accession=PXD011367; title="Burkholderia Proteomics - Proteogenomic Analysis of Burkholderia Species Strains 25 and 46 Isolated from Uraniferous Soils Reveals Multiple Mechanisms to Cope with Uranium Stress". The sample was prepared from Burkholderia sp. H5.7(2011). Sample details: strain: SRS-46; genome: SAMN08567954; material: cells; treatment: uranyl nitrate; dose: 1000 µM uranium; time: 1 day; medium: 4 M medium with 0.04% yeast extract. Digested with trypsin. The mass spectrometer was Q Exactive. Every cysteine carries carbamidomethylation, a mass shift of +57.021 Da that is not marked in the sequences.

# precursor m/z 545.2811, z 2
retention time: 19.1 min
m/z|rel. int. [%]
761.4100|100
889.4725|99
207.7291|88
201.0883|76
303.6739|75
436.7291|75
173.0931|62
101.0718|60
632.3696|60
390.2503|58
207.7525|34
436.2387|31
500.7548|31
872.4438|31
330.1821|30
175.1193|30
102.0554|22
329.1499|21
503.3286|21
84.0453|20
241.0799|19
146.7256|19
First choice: AEQEEISKR
How sure: almost certain, 99%
Not ruled out: none in contention
Mods: none | Matched intensity: 75% | Bond coverage: 6 of 8
Fragment matches:
- 761.41: y6
- 889.47: y7
- 201.09: b2
- 436.73: y7-NH3^2+
- 173.09: a2
- 101.07: immonium Q
- 632.37: y5
- 390.25: y3
- 436.24: y7-H2O^2+
- 500.75: y8-H2O^2+
- 872.44: y7-NH3
- 175.12: y1
- 102.06: immonium E
- 329.15: b3
- 503.33: y4
- 84.05: immonium E-H2O